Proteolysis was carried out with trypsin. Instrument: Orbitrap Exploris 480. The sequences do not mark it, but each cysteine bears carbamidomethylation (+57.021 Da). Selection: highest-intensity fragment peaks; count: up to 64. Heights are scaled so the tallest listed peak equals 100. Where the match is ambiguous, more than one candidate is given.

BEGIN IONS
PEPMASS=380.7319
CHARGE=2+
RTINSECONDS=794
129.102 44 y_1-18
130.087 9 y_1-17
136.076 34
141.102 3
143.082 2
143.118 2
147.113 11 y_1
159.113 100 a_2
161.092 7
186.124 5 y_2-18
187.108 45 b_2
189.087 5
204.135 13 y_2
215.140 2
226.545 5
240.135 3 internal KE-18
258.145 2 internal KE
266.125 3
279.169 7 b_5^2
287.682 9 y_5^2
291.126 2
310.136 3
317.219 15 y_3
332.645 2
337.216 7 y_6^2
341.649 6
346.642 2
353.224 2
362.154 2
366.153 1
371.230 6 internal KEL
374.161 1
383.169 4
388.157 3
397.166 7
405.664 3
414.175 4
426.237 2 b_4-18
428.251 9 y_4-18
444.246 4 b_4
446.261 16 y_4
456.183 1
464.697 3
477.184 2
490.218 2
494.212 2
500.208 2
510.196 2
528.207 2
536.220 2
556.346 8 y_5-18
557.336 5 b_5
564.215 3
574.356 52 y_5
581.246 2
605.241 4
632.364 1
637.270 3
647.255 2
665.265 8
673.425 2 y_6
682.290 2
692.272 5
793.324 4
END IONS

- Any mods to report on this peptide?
  Nope.

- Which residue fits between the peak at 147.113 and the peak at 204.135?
  With a residue mass of 57.021, glycine (G) matches the gap of 57.022.

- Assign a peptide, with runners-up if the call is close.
  SVKELGK - high, 99%

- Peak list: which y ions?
  y1, y2, y3, y4, y5 and y6.

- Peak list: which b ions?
  b2, b4 and b5.

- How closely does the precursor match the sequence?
  The expected m/z is 380.7318, making the error +0.3 ppm.